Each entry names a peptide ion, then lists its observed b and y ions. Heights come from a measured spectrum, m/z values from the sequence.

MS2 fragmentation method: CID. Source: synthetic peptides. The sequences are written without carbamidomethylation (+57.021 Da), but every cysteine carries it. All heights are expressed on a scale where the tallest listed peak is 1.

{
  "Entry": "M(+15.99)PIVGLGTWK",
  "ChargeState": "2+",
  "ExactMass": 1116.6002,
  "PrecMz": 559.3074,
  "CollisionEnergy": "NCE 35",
  "peakList": [[245.095,0.24,"b_2"],[331.187,0.01,"y_6²⁺"],[333.192,0.05,"y_2"],[358.180,0.44,"b_3"],[434.240,0.05,"y_3"],[437.263,0.03,"y_8²⁺"],[457.248,0.39,"b_4"],[485.790,0.12,"y_9²⁺"],[491.261,0.43,"y_4"],[514.269,0.03,"b_5"],[604.345,0.10,"y_5"],[627.353,0.06,"b_6"],[661.367,1.00,"y_6"],[684.375,0.02,"b_7"],[760.435,0.86,"y_7"],[785.423,0.03,"b_8"],[873.519,0.44,"y_8"],[970.572,0.16,"y_9"],[971.502,0.10,"b_9"]]
}

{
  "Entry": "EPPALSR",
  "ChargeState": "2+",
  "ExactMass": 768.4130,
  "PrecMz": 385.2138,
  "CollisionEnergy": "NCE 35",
  "peakList": [[175.119,0.06,"y_1"],[262.151,0.73,"y_2"],[272.166,1.00,"y_5²⁺"],[320.692,0.01,"y_6²⁺"],[324.155,0.01,"b_3"],[375.235,0.20,"y_3"],[395.193,0.01,"b_4"],[446.272,0.04,"y_4"],[508.277,0.01,"b_5"],[543.325,0.18,"y_5"],[595.309,0.01,"b_6"],[640.378,0.01,"y_6"]]
}

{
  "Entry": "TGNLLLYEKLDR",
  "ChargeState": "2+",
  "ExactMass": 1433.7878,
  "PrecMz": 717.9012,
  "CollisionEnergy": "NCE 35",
  "peakList": [[273.119,0.12,"b_3"],[290.146,0.04,"y_2"],[386.203,0.11,"b_4"],[403.230,0.10,"y_3"],[412.219,0.01,"y_6²⁺"],[468.761,0.01,"y_7²⁺"],[499.287,0.11,"b_5"],[516.790,0.01,"b_9²⁺"],[525.303,0.06,"y_8²⁺"],[531.325,0.24,"y_4"],[573.332,0.01,"b_10²⁺"],[581.845,0.11,"y_9²⁺"],[612.372,0.07,"b_6"],[630.845,0.03,"b_11²⁺"],[638.867,0.16,"y_10²⁺"],[660.367,0.27,"y_5"],[667.377,0.07,"y_11²⁺"],[775.435,0.02,"b_7"],[823.431,0.86,"y_6"],[904.477,0.03,"b_8"],[936.515,1.00,"y_7"],[1032.572,0.03,"b_9"],[1049.599,0.50,"y_8"],[1145.656,0.04,"b_10"],[1162.683,0.06,"y_9"],[1260.683,0.14,"b_11"],[1276.726,0.01,"y_10"],[1333.747,0.01,"y_11"]]
}

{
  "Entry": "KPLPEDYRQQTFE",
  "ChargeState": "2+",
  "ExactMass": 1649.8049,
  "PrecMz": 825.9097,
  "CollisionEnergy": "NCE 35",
  "peakList": [[295.129,0.02,"y_2"],[339.239,0.11,"b_3"],[396.177,0.01,"y_3"],[422.216,0.01,"b_7²⁺"],[436.292,0.01,"b_4"],[486.233,0.01,"y_7²⁺"],[524.235,0.01,"y_4"],[543.746,0.01,"y_8²⁺"],[564.296,0.01,"b_9²⁺"],[565.334,0.04,"b_5"],[608.267,0.01,"y_9²⁺"],[628.325,0.07,"b_10²⁺"],[652.294,0.02,"y_5"],[656.794,0.32,"y_10²⁺"],[678.849,0.08,"b_11²⁺"],[680.361,0.50,"b_6"],[713.336,0.15,"y_11²⁺"],[752.383,0.34,"b_12²⁺"],[761.862,0.17,"y_12²⁺"],[808.395,0.17,"y_6"],[843.425,0.02,"b_7"],[971.458,0.86,"y_7"],[999.526,0.05,"b_8"],[1086.485,0.12,"y_8"],[1127.584,0.03,"b_9"],[1215.528,0.04,"y_9"],[1255.643,0.01,"b_10"],[1312.580,1.00,"y_10"],[1356.691,0.01,"b_11"],[1425.664,0.20,"y_11"],[1503.759,0.01,"b_12"],[1522.717,0.11,"y_12"]]
}

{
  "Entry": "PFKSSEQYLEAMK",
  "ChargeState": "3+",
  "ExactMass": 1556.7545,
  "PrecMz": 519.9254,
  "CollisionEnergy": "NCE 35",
  "peakList": [[147.113,0.02,"y_1"],[175.099,0.03,"y_3²⁺"],[187.115,0.01,"b_3²⁺"],[230.631,0.01,"b_4²⁺"],[245.128,0.15,"b_2"],[274.147,0.03,"b_5²⁺"],[278.153,0.08,"y_2"],[296.162,0.04,"y_5²⁺"],[338.669,0.05,"b_6²⁺"],[349.190,0.31,"y_3"],[373.223,0.07,"b_3"],[377.694,0.10,"y_6²⁺"],[402.698,0.23,"b_7²⁺"],[441.723,0.06,"y_7²⁺"],[460.255,0.15,"b_4"],[478.233,0.53,"y_4"],[484.230,0.40,"b_8²⁺"],[506.244,0.07,"y_8²⁺"],[540.772,0.09,"b_9²⁺"],[547.287,0.02,"b_5"],[549.760,0.03,"y_9²⁺"],[591.317,0.77,"y_5"],[593.276,0.13,"y_10²⁺"],[605.293,0.14,"b_10²⁺"],[640.812,0.27,"b_11²⁺"],[657.324,0.71,"y_11²⁺"],[676.330,0.15,"b_6"],[706.332,0.11,"b_12²⁺"],[730.858,1.00,"y_12²⁺"],[754.380,0.84,"y_6"],[804.389,0.15,"b_7"],[882.439,0.16,"y_7"],[967.452,0.06,"b_8"],[1011.482,0.01,"y_8"],[1080.536,0.01,"b_9"],[1098.514,0.01,"y_9"],[1185.546,0.05,"y_10"],[1209.579,0.01,"b_10"],[1280.616,0.01,"b_11"]]
}

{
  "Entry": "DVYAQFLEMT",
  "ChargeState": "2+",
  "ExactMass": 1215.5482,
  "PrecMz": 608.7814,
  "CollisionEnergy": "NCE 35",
  "peakList": [[215.103,0.15,"b_2"],[251.106,0.22,"y_2"],[378.166,0.21,"b_3"],[380.149,0.26,"y_3"],[449.203,0.27,"b_4"],[493.233,0.46,"y_4"],[577.262,0.94,"b_5"],[640.301,1.00,"y_5"],[724.330,0.48,"b_6"],[768.360,0.21,"y_6"],[837.414,0.74,"b_7"],[839.397,0.18,"y_7"],[966.457,0.66,"b_8"],[1002.460,0.21,"y_8"],[1097.497,0.46,"b_9"],[1101.529,0.01,"y_9"]]
}

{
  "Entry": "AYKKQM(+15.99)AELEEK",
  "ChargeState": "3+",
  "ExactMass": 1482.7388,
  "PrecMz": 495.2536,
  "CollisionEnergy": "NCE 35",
  "peakList": [[147.113,0.02,"y_1"],[182.105,0.01,"b_3²⁺"],[235.108,0.07,"b_2"],[246.152,0.01,"b_4²⁺"],[276.155,0.30,"y_2"],[310.182,0.01,"b_5²⁺"],[324.166,0.01,"y_5²⁺"],[359.685,0.01,"y_6²⁺"],[363.203,0.01,"b_3"],[383.699,0.01,"b_6²⁺"],[405.198,0.02,"y_3"],[419.218,0.01,"b_7²⁺"],[433.202,0.01,"y_7²⁺"],[483.739,0.13,"b_8²⁺"],[497.232,0.01,"y_8²⁺"],[518.282,0.08,"y_4"],[540.281,0.06,"b_9²⁺"],[561.279,0.23,"y_9²⁺"],[604.803,0.44,"b_10²⁺"],[619.356,0.02,"b_5"],[625.326,1.00,"y_10²⁺"],[647.325,0.07,"y_5"],[669.324,0.17,"b_11²⁺"],[706.858,0.14,"y_11²⁺"],[718.362,0.08,"y_6"],[766.392,0.01,"b_6"],[837.429,0.01,"b_7"],[865.397,0.02,"y_7"],[966.471,0.02,"b_8"],[993.456,0.02,"y_8"],[1079.555,0.01,"b_9"],[1121.551,0.01,"y_9"],[1208.598,0.01,"b_10"]]
}

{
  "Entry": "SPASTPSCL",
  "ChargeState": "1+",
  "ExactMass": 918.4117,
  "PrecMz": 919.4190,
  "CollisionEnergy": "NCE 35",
  "peakList": [[256.129,0.01,"b_3"],[292.133,0.07,"y_2"],[343.161,0.01,"b_4"],[379.165,0.03,"y_3"],[444.209,0.06,"b_5"],[476.217,1.00,"y_4"],[541.262,0.01,"b_6"],[577.265,0.15,"y_5"],[628.294,0.10,"b_7"],[664.297,0.08,"y_6"],[735.334,0.04,"y_7"],[788.324,0.07,"b_8"],[832.387,0.02,"y_8"]]
}

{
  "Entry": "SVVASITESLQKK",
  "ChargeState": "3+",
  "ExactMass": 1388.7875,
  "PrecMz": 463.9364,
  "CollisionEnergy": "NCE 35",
  "peakList": [[138.108,0.01,"y_2²⁺"],[147.113,0.02,"y_1"],[187.108,1.00,"b_2"],[202.137,0.01,"y_3²⁺"],[275.208,0.01,"y_2"],[286.176,0.15,"b_3"],[302.195,0.02,"y_5²⁺"],[357.213,0.05,"b_4"],[403.266,0.03,"y_3"],[417.240,0.06,"y_7²⁺"],[473.782,0.03,"y_8²⁺"],[516.350,0.01,"y_4"],[517.298,0.39,"y_9²⁺"],[552.817,0.84,"y_10²⁺"],[557.329,0.02,"b_6"],[622.348,0.02,"b_12²⁺"],[658.377,0.01,"b_7"],[732.425,0.01,"y_6"],[787.420,0.01,"b_8"],[833.473,0.01,"y_7"],[874.452,0.01,"b_9"],[946.557,0.01,"y_8"],[1104.626,0.01,"y_10"],[1115.594,0.01,"b_11"]]
}

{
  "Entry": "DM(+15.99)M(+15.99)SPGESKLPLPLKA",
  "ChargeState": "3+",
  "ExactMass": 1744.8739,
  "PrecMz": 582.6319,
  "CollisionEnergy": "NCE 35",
  "peakList": [[166.121,0.01,"y_3²⁺"],[214.647,0.01,"y_4²⁺"],[218.150,0.04,"y_2"],[263.070,0.11,"b_2"],[271.189,0.01,"y_5²⁺"],[319.715,0.08,"y_6²⁺"],[331.234,0.01,"y_3"],[376.257,0.05,"y_7²⁺"],[410.105,0.05,"b_3"],[428.287,0.19,"y_4"],[440.305,0.02,"y_8²⁺"],[483.821,0.20,"y_9²⁺"],[497.137,0.09,"b_4"],[498.194,0.04,"b_9²⁺"],[548.342,0.03,"y_10²⁺"],[554.736,0.28,"b_10²⁺"],[576.853,0.01,"y_11²⁺"],[594.190,0.03,"b_5"],[603.263,0.02,"b_11²⁺"],[625.379,0.46,"y_12²⁺"],[638.424,0.67,"y_6"],[651.211,0.08,"b_6"],[659.805,0.15,"b_12²⁺"],[668.895,0.29,"y_13²⁺"],[708.331,0.06,"b_13²⁺"],[742.413,1.00,"y_14²⁺"],[751.508,0.13,"y_7"],[764.873,0.19,"b_14²⁺"],[780.254,0.11,"b_7"],[815.931,0.01,"y_15²⁺"],[828.920,0.02,"b_15²⁺"],[867.286,0.04,"b_8"],[879.603,0.01,"y_8"],[966.635,0.01,"y_9"],[995.381,0.04,"b_9"],[1095.677,0.01,"y_10"],[1108.465,0.04,"b_10"],[1152.699,0.01,"y_11"],[1205.518,0.01,"b_11"],[1249.751,0.01,"y_12"],[1318.602,0.01,"b_12"]]
}

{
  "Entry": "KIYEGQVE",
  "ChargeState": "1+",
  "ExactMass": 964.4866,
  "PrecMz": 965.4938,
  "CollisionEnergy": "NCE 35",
  "peakList": [[375.187,0.01,"y_3"],[405.250,0.03,"b_3"],[432.209,0.02,"y_4"],[534.292,0.13,"b_4"],[561.251,0.04,"y_5"],[591.314,0.07,"b_5"],[719.372,0.29,"b_6"],[724.315,0.15,"y_6"],[818.441,1.00,"b_7"],[837.399,0.06,"y_7"]]
}

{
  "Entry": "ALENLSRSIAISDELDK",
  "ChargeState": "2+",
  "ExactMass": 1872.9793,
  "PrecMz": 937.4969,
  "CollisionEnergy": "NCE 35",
  "peakList": [[262.140,0.01,"y_2"],[314.171,0.03,"b_3"],[375.224,0.10,"y_3"],[428.214,0.01,"b_4"],[436.235,0.01,"b_8²⁺"],[492.777,0.02,"b_9²⁺"],[502.269,0.01,"y_9²⁺"],[504.266,0.28,"y_4"],[528.296,0.03,"b_10²⁺"],[541.298,0.03,"b_5"],[619.293,0.10,"y_5"],[623.836,0.02,"y_11²⁺"],[628.330,0.03,"b_6"],[628.354,0.03,"b_12²⁺"],[667.352,0.03,"y_12²⁺"],[706.325,0.71,"y_6"],[723.894,0.02,"y_13²⁺"],[750.389,0.03,"b_14²⁺"],[780.915,0.35,"y_14²⁺"],[784.431,0.10,"b_7"],[819.409,0.21,"y_7"],[845.436,0.14,"y_15²⁺"],[864.444,0.04,"b_16²⁺"],[871.463,0.12,"b_8"],[890.447,0.32,"y_8"],[984.547,0.35,"b_9"],[1003.531,0.06,"y_9"],[1055.584,0.39,"b_10"],[1090.563,0.11,"y_10"],[1168.668,1.00,"b_11"],[1246.664,0.04,"y_11"],[1255.700,0.16,"b_12"],[1333.696,0.07,"y_12"],[1370.727,0.53,"b_13"],[1446.780,0.01,"y_13"],[1499.770,0.23,"b_14"],[1560.823,0.01,"y_14"],[1612.854,0.19,"b_15"],[1689.865,0.01,"y_15"],[1727.881,0.28,"b_16"],[1802.949,0.01,"y_16"]]
}

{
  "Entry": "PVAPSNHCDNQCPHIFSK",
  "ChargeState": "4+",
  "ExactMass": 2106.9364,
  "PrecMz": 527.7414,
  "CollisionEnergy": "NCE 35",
  "peakList": [[191.110,0.01,"y_3²⁺"],[197.128,0.07,"b_2"],[211.124,0.01,"y_5³⁺"],[234.145,0.01,"y_2"],[243.475,0.01,"y_6³⁺"],[268.166,0.05,"b_3"],[296.818,0.01,"y_7³⁺"],[316.182,0.01,"y_5²⁺"],[339.504,0.01,"y_8³⁺"],[352.180,0.02,"b_7²⁺"],[364.708,0.05,"y_6²⁺"],[365.218,0.05,"b_4"],[377.519,0.01,"y_9³⁺"],[381.213,0.02,"y_3"],[415.861,0.01,"y_10³⁺"],[432.195,0.02,"b_8²⁺"],[444.723,0.01,"y_7²⁺"],[452.250,0.02,"b_5"],[469.204,0.02,"y_11³⁺"],[489.709,0.02,"b_9²⁺"],[494.297,0.02,"y_4"],[508.753,0.04,"y_8²⁺"],[514.891,0.06,"y_12³⁺"],[546.730,0.01,"b_10²⁺"],[552.905,0.01,"y_13³⁺"],[565.774,0.06,"y_9²⁺"],[566.293,0.06,"b_6"],[576.584,0.02,"b_15³⁺"],[581.916,0.03,"y_14³⁺"],[610.759,0.02,"b_11²⁺"],[614.267,0.44,"y_15³⁺"],[623.288,0.04,"y_10²⁺"],[625.607,0.01,"b_16³⁺"],[631.356,0.01,"y_5"],[637.946,1.00,"y_16³⁺"],[654.618,0.05,"b_17³⁺"],[670.969,0.09,"y_17³⁺"],[703.303,0.08,"y_11²⁺"],[703.352,0.08,"b_7"],[728.409,0.09,"y_6"],[739.301,0.01,"b_13²⁺"],[771.832,0.02,"y_12²⁺"],[828.854,0.01,"y_13²⁺"],[864.372,0.01,"b_15²⁺"],[872.370,0.02,"y_14²⁺"],[888.440,0.02,"y_7"],[920.896,0.04,"y_15²⁺"],[956.415,0.01,"y_16²⁺"],[978.410,0.01,"b_9"],[1016.498,0.01,"y_8"],[1130.541,0.01,"y_9"],[1245.568,0.01,"y_10"]]
}

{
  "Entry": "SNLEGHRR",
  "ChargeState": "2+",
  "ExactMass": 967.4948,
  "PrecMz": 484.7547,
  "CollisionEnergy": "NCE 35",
  "peakList": [[175.119,0.33,"y_1"],[202.082,0.25,"b_2"],[263.154,1.00,"y_4²⁺"],[315.166,0.14,"b_3"],[327.675,0.05,"y_5²⁺"],[331.220,0.03,"y_2"],[384.217,0.19,"y_6²⁺"],[397.699,0.04,"b_7²⁺"],[441.239,0.07,"y_7²⁺"],[444.209,0.09,"b_4"],[468.279,0.11,"y_3"],[501.230,0.01,"b_5"],[525.300,0.20,"y_4"],[638.289,0.13,"b_6"],[654.343,0.04,"y_5"],[767.427,0.03,"y_6"],[794.390,0.51,"b_7"]]
}